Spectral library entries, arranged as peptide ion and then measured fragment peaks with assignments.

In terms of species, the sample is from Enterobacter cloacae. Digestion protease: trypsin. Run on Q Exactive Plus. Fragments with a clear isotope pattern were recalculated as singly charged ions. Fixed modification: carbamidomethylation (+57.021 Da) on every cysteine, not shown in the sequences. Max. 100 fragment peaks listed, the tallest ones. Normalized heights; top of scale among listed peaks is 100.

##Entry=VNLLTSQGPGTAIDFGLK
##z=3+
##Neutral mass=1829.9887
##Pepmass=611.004
mz	abundance	ion
127.087	12
129.066	3
129.103	9	y1-H2O
130.065	4
130.087	6	y1-NH3
136.076	17
141.102	3
142.123	4
143.118	6
147.113	10	y1
155.082	9
157.134	6
159.092	10
167.056	5
169.098	7
169.134	3
171.113	5
173.093	3
173.129	5
175.119	11
183.113	3
183.149	6
185.129	3
185.165	6
186.088	4
186.124	3	a2
187.072	5
187.145	12
197.093	6	b2-NH3
197.129	9
199.180	7
200.141	7
201.124	11
203.103	3
212.104	3	internal-GPG
213.087	3
214.119	43	b2
215.139	10
216.099	6
221.085	5
227.177	5
228.134	9
229.119	4
231.098	3
239.096	19
240.172	12
282.183	5
284.198	3
285.010	9
299.063	18
300.158	6	internal-AID
314.207	3
315.131	3
317.220	5	y3
327.205	29	b3
341.219	6	internal-NLL
355.070	100
355.123	7
366.177	6
373.082	6
395.265	8
415.040	7
418.996	8
424.256	3
440.292	3	b4
464.289	26	y4
476.267	5
520.287	3
538.295	3	y11²⁺
547.308	3
566.297	9
570.286	7
579.316	21	y5
587.270	3
593.321	3	y12-H2O²⁺
660.350	3
661.351	8
679.380	9
682.331	3
682.824	3
692.401	25	y6
760.420	3
763.438	31	y7
810.421	10
813.448	4	b8
830.390	3
847.408	13
848.423	3
864.487	17	y8
903.496	5	y9-H2O
921.507	25	y9
939.467	8
945.491	3
946.500	10
1000.554	25	y10-H2O
1018.562	31	y10
1050.513	5
1057.571	23	y11-H2O
1075.584	27	y11
1186.610	4	y12-NH3
Match confidence: high

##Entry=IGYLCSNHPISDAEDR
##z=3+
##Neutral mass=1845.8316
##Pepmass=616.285
mz	abundance	ion
127.087	11
129.066	5
129.103	23
130.086	4
136.076	63	immonium Y
138.055	5
143.118	7	a2
145.097	4
147.113	7
155.081	5
157.134	9
171.114	13	b2
173.092	4
173.129	4
175.120	27	y1
183.113	5
183.149	4
185.092	3
185.129	4
186.124	7
193.098	7	internal-GY-CO
199.180	3
200.139	6
203.103	4
218.149	3
221.092	4	internal-GY
228.134	6
230.115	3
240.135	3
242.151	5
243.111	8
246.091	4
249.161	8
258.145	5
262.151	4
272.123	5
290.146	9	y2
297.158	3
301.116	4
314.182	5
325.185	4
334.176	15	b3
342.179	3
374.145	6
390.211	7
453.215	4
469.223	6
471.178	4
481.724	4
490.227	18	y4
499.173	4	internal-CSNH
503.296	26
552.763	4
573.375	10
575.765	4
612.261	6
631.400	4
632.302	6
648.311	4
674.398	4
688.412	4
693.291	5
701.456	5
714.274	3
714.393	9
720.369	20
722.356	4
731.419	9
745.385	5
748.333	4	y13-H2O²⁺
776.331	4
785.465	26
804.351	5
805.370	9	y7
811.445	22
817.487	8
828.471	28
832.336	10
858.467	4
887.523	4
888.525	20
902.423	100	y8
905.374	8
955.416	5
962.435	4
986.537	4
1019.418	13
1039.478	8	y9
1040.496	4	y9 13C
1063.488	4
1151.512	12
1168.532	12
1211.587	7
1240.560	13	y11
1383.567	28	y12-NH3
1400.594	60	y12
1513.669	43	y13
1676.743	18	y14
1716.735	9	y15-NH3
1733.756	76	y15
Match confidence: high

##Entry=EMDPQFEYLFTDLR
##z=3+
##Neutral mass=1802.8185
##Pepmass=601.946
mz	abundance	ion
130.050	1
136.076	55	immonium Y
156.114	1
158.093	3	y1-NH3
167.082	9
175.119	14	y1
176.107	1
185.093	6	internal-DP-CO
197.129	2
198.124	3	internal-PQ-CO
201.124	1	internal-DL-CO
213.087	2	internal-DP
215.085	3
221.129	2	internal-FT-CO
226.119	38	internal-PQ
229.119	1	internal-DL
230.112	3
233.096	4	a2
233.165	4
240.171	2
243.080	8	b2-H2O
243.145	1
247.108	1
249.124	6	internal-FT
249.161	6	internal-YL-CO
271.177	4	y2-NH3
277.119	9	internal-FE
277.155	2	internal-YL
288.204	90	y2
293.113	2	internal-EY
326.178	2	y5²⁺
328.167	1
341.147	8	internal-DPQ
345.194	1
346.141	2	internal-FTD-H2O
358.108	8	b3-H2O
364.151	3	internal-FTD
373.188	9	internal-PQF
376.119	3	b3
386.204	2	y3-NH3
403.232	11	y3
405.178	1	internal-QFE
440.181	3	internal-FEY
455.163	2	b4-H2O
472.186	7	internal-MDPQ
474.235	2
485.205	2
487.254	2	y4-NH3
488.213	2	internal-DPQF
490.198	2
502.231	19	internal-PQFE
504.280	35	y4
535.266	1
583.218	10	b5-H2O
607.324	1
617.257	5
631.273	1
633.341	6	y5-H2O
634.327	4	y5-NH3
637.300	2
651.348	100	y5
665.294	5	internal-PQFEY
730.287	11	b6-H2O
746.300	1
746.418	3	y6-H2O
748.297	12	b6
764.432	39	y6
780.324	1
781.316	1
794.340	1
859.333	2	b7-H2O
860.324	2
877.342	25	b7
910.486	1
927.496	36	y7
929.514	2
1023.389	2
1038.525	2	y8-H2O
1040.403	11	b8
1056.541	8	y8
1185.599	1	y9-H2O
1203.612	8	y9
Match confidence: high

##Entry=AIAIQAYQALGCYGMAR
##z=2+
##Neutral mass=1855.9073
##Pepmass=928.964
mz	abundance	ion
256.166	40	b3
294.182	9
313.187	10	internal-AIQ
327.203	3
332.194	3
341.256	8	a4
351.203	8
363.167	3	internal-QAY
369.251	9	b4
384.225	12	internal-AIQA
434.217	10	y4
438.232	5
455.262	10
497.314	5	b5
501.280	7
519.294	5
545.300	3
547.291	6
567.292	3
568.349	10	b6
597.283	8	y5
618.326	8
675.350	4
694.388	3
720.885	5
729.371	8
731.411	6	b7
733.371	3
746.386	8
751.379	5
755.908	5
757.305	7	y6
757.879	3
763.411	4
780.438	3
786.394	17
808.432	35
814.333	65	y7
817.438	4
859.475	6	b8
901.429	9
947.492	3
963.980	5
964.501	8
974.504	29
992.505	100
992.993	42
998.455	46	y9
1002.473	9
1002.538	6
1027.541	6
1042.462	7
1071.559	3
1073.506	10
1084.553	4
1109.490	6	y10-NH3
1113.501	22
1126.516	52	y10
1144.545	11
1156.586	8
1186.622	5
1226.587	28
1243.615	11	b12-NH3
1259.667	8
1260.159	15
1285.691	9
1287.632	13
1289.579	70	y11
1308.183	10
1328.731	3
1339.673	19
1342.702	14
1342.717	7
1344.689	3
1360.614	70	y12
1438.736	12
1470.657	7
1471.646	12	y13-NH3
1488.675	62	y13
1514.749	12
1537.806	4
1601.756	5	y14
1623.890	4
1670.841	25
1672.809	9	y15
1781.873	11
1798.903	15
1909.938	8
1935.985	7
1966.954	10
2097.064	30
2169.104	4
2248.134	5
2265.153	50
2305.156	5
2322.175	54
2421.249	12
2519.284	22
2616.344	39
2799.436	6
Match confidence: high